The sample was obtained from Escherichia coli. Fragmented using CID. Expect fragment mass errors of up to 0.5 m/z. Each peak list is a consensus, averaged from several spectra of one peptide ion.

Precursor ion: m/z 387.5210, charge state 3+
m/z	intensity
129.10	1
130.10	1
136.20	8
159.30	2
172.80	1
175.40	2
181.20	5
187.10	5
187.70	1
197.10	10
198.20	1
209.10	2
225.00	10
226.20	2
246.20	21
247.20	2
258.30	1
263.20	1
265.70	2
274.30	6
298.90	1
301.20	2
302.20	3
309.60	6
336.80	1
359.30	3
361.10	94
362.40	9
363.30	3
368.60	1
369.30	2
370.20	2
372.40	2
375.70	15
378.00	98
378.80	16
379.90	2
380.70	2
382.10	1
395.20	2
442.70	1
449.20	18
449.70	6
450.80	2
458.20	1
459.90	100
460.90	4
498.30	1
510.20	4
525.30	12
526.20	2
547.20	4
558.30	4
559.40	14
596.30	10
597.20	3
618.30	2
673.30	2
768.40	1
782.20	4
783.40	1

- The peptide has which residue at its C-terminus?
  It is arginine (R).

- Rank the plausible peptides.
  EIYHAWDAR (prob. 99%)

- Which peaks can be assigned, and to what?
  y7²⁺ at 459.90, y6²⁺ or a3 at 378.00, y3 at 361.10, y2 at 246.20, b7-H2O²⁺ at 449.20, b4-H2O at 525.30, b5-H2O at 596.30, b2-H2O at 225.00, immonium Y at 136.20, y4²⁺ at 274.30, y5²⁺ at 309.60, y3²⁺ at 181.20, y4 at 547.20, b5-H2O iso1 at 597.20, y5 at 618.30, b4-H2O iso1 at 526.20

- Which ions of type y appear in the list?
  y2, y3, y4, y5 and y7.

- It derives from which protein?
  Transketolase 2 (tktB, P33570), residues 288 to 296.

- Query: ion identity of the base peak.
  What appears at m/z 459.90 is y7²⁺, namely the last 7 residues (YHAWDAR), charge 2+.

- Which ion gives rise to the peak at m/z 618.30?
  Identity of m/z 618.30: y5 - the last 5 residues (AWDAR), charge 1+.